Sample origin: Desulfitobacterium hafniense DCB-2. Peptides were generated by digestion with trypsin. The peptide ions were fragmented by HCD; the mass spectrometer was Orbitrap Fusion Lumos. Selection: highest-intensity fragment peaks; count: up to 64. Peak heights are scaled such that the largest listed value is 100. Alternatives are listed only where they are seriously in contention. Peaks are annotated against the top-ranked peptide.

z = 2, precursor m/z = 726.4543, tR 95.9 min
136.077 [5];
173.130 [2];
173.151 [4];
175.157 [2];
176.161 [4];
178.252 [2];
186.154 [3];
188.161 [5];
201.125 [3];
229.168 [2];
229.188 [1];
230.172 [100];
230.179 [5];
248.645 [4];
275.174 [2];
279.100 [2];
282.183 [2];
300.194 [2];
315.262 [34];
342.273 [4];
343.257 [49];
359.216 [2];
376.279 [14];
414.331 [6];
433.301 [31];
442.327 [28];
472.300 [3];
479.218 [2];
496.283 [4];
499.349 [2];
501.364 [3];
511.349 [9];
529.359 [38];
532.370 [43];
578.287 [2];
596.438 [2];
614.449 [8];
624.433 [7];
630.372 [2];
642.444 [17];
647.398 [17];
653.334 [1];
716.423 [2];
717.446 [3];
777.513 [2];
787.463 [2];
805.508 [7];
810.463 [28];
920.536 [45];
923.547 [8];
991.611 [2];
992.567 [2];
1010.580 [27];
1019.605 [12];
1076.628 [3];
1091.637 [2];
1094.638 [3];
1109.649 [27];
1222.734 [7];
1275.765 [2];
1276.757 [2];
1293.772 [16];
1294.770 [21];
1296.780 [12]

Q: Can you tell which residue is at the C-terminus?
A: K, that is, lysine.

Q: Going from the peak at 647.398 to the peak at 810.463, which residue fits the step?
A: The match is tyrosine (Y): gap 163.065, residue mass 163.063.

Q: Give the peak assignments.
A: y1 +K(tmt) 376.279; y2 +G 433.301; y3 +V 532.370; y4 +D 647.398; y5 +Y 810.463; y6 +I 923.547; y7 +S 1010.580; y8 +V 1109.649; b1 +(tmt)-I 343.257; b2 +V 442.327; b3 +S 529.359; b4 +I 642.444; b5 +Y 805.508; b6 +D 920.536; b7 +V 1019.605; b8 +G 1076.628; y4-NH3 630.372; y7-H2O 992.567; y8-H2O 1091.637; b3-H2O 511.349; b4-H2O 624.433; a1 315.262; a2 414.331; a3 501.364; a4 614.449; a5 777.513; a7 991.611; precursor-H2O^2 717.446; int SI-CO 173.130; int SI 201.125; int YD 279.100; int VSI-H2O 282.183; int VSI 300.194; int SIYD 479.218; imm Y 136.077; intact tag 230.172

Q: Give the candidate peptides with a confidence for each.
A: (tmt)-IVSIYDVGK(tmt)
Posterior probability: 99%
Other contenders: none close

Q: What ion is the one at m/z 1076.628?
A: The ion b8 gives the peak at m/z 1076.628; it corresponds to the first 8 residues (IVSIYDVG), charge 1+.